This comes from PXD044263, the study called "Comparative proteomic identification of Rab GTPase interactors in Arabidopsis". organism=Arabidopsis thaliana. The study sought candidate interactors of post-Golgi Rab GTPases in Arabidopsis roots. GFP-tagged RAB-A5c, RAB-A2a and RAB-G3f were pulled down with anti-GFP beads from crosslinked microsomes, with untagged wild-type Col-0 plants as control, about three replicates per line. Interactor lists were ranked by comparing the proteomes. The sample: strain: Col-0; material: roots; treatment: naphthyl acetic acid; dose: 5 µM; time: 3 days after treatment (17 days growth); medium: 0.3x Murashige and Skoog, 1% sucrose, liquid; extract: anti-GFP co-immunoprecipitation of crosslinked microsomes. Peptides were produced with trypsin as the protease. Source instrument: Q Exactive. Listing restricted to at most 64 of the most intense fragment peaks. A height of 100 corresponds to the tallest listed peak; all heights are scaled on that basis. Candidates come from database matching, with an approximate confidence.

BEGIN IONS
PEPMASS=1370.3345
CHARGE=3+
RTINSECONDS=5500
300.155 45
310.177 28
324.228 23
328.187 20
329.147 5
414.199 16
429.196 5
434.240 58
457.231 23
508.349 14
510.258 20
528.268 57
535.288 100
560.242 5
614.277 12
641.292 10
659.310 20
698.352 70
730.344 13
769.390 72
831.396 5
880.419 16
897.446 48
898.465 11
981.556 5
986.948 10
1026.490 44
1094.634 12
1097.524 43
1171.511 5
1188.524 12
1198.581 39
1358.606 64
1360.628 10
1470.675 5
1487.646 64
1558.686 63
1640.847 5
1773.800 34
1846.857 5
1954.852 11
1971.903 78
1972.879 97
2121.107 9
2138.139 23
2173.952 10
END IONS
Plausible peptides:
1. EVVEAMATNNEKPLILALSNPTSQAEC(cam)TAEQAYTWTK | 99%
Molecular formula: C177H282N46O62S2 | Precursor mass error: +1.2 ppm | Share of listed intensity explained: 87% | Backbone bonds with an ion: 20 of 36 | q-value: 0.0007 | Protein match: NADP-dependent malic enzyme 2 (NADP-ME2, Q9LYG3) | Position in protein: 425-461 | Taxon: Arabidopsis thaliana | Measured neutral mass: 4107.982 Da | Order taken from the database: E1-V3, N9-E11, K12-N20, P21-T22, S23-Q24, W35-K37
Ions assigned: 535.288 (y4), 1971.903 (y17), 769.390 (y6), 698.352 (y5), 1358.606 (y11), 1487.646 (y12), 1558.686 (y13), 434.240 (y3), 528.268 (b5), 897.446 (y7), 300.155 (internal VEA), 1026.490 (y8), 1097.524 (y9), 1198.581 (y10), 1773.800 (y15), 310.177 (b3-H2O), 2138.139 (b20), 457.231 (b4), 324.228 (internal PLI), 328.187 (b3), 510.258 (b5-H2O), 659.310 (b6), 414.199 (internal PTSQ), 880.419 (y7-NH3), 508.349 (internal PLILA), 730.344 (b7), 614.277 (internal PTSQAE), 1188.524 (b11), 1954.852 (y17-NH3), 641.292 (b6-H2O), 2121.107 (b20-NH3), 329.147 (internal QAE), 831.396 (b8), 1171.511 (b11-NH3)